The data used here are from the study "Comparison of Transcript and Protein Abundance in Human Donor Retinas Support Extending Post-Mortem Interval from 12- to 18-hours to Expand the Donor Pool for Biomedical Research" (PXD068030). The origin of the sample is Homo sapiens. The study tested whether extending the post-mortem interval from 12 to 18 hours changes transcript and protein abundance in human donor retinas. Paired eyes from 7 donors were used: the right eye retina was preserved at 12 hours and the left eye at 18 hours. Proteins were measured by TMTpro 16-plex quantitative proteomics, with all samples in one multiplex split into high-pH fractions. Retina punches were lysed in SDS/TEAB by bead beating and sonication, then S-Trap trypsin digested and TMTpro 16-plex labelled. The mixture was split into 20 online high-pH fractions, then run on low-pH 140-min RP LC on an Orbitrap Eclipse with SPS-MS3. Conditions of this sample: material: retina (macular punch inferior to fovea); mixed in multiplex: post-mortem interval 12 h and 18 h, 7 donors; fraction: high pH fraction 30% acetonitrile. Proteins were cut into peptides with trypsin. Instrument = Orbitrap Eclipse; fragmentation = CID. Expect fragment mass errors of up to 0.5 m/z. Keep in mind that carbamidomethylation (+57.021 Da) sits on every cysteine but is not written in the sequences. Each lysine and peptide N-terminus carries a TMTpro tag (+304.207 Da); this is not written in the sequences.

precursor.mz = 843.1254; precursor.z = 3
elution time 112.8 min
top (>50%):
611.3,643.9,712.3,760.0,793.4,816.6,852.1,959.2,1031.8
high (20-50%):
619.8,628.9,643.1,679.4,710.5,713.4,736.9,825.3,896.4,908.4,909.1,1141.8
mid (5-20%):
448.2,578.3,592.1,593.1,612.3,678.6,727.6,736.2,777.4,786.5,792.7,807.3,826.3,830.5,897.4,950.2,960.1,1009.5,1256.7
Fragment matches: {"y4": 448.2, "y5": 611.3, "y6": 712.3, "y7": 825.3, "y8": 896.4, "y9": 1009.5, "b5": 830.5, "b9": 1256.7, "b9^2": 628.9, "b10^2": 710.5, "b11^2": 760.0, "b12^2": 816.6, "b13^2": 852.1, "b14^2": 908.4, "b15^2": 959.2, "b18^2": 1141.8, "b15-H2O^2": 950.2, "b16-H2O^2": 1031.8, "y7-H2O or b12-H2O^2": 807.3, "y5 iso1": 612.3, "y6 iso1": 713.4, "y7 iso1": 826.3, "y8 iso1": 897.4}
Plausible peptides: {"ISPDLPDTIYVLALTYDSAR": "90%"}
Mods: only the fixed ones | Theoretical neutral mass: 2526.3542 Da | Precursor mass error: +0.1 ppm | Protein's organism: Homo sapiens